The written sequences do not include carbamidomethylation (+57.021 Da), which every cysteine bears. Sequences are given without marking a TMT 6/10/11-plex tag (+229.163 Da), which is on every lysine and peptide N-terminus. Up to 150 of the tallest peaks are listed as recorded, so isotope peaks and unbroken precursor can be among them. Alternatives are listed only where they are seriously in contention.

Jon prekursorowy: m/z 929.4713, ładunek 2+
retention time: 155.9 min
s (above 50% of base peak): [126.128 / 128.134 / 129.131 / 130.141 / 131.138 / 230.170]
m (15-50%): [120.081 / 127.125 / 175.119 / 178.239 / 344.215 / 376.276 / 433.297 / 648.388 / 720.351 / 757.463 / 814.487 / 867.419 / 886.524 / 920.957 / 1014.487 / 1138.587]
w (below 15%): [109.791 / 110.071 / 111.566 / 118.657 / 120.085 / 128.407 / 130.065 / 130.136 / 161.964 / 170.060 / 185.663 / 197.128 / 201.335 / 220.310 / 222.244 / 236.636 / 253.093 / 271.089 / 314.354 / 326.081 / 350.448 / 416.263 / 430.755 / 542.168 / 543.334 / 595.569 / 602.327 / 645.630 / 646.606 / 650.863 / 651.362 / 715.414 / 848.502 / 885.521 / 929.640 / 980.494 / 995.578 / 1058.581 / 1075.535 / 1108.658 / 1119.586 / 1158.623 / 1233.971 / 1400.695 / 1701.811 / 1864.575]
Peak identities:
175.119 y1
602.327 y6
1138.587 y10
1400.695 y12
344.215 b1
720.351 b4
867.419 b5
1014.487 b6
920.957 precursor-NH3^2
120.081 F immonium
230.170 intact tag
126.128 reporter
127.125 reporter
128.134 reporter
129.131 reporter
130.136 reporter
130.141 reporter
131.138 reporter
Candidate: NNFDFFIEEALGGR (99%)
Calculated mass: 1856.9260 Da | Error: +1.1 ppm | Backbone bonds with an ion: 7 of 13 | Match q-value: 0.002 | Protein match: UDP-glucuronosyltransferase (UGT3A2, A0ABI7Y5G0) | Observed mass: 1856.928 Da | Residues whose order the peaks leave open: F3-D4, I7-E8, E9-G13
Apparently also in the isolation window: VVDTLGAGDTFNASVIFSLSQGK, 3+, precursor 928.84. Ions: y1 376.276, y2 433.297, b3 543.334, y4 648.388, b5 757.463, b6 814.487, y6 848.502, b7 885.521, y7 995.578, y8 1108.658, b10 1158.623

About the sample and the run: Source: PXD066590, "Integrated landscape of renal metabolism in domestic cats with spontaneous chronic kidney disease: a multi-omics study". The biological material was derived from Felis catus. Sample conditions: material: kidney medulla. enzyme=trypsin. Acquisition instrument: Orbitrap Fusion Lumos.